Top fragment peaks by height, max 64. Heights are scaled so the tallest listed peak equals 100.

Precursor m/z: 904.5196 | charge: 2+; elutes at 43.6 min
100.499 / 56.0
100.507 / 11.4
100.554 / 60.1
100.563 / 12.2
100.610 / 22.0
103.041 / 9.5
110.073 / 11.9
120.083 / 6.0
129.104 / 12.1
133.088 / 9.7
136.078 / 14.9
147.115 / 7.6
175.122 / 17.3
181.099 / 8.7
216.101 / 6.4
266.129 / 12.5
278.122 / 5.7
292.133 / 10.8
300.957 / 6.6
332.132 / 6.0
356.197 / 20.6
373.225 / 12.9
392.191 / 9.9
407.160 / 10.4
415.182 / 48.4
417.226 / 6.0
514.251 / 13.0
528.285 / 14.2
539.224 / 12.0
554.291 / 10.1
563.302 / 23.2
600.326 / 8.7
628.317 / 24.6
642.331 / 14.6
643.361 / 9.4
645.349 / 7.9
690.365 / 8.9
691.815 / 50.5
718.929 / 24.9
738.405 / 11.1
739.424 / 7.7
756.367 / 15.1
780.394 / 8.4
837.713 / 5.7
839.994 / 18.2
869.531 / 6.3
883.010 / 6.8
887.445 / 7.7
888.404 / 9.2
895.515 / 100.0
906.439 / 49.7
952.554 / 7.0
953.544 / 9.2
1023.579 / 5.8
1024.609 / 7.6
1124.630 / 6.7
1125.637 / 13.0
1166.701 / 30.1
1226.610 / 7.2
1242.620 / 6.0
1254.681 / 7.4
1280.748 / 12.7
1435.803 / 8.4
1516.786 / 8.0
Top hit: ELERNPSLLIAAQPTR (very high)
Modified residues: none
Formula: C78H134N24O25
Mass error: +16.3 ppm
Bond coverage: 8 of 15
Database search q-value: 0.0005
Neutral mass: 1807.025 Da
Fragment annotation:
175.122: y1 +R
373.225: y3 +PT
643.361: y6 +AAQ
869.531: y8 +LI
1166.701: y11 +PSL
1280.748: y12 +N
718.929: y13^2+ +R
839.994: y15^2+ +LE
528.285: b4
642.331: b5 +N
1435.803: b13
356.197: y3-NH3
739.424: y7-NH3
895.515: p-H2O^2+

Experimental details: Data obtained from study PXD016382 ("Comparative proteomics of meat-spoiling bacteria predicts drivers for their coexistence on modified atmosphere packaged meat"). Conditions of this sample: material: bacterial cells; medium: meat simulation medium; time: exponential growth phase. Protein cleavage by trypsin. The instrument was Q Exactive HF-X, and the fragmentation method was HCD.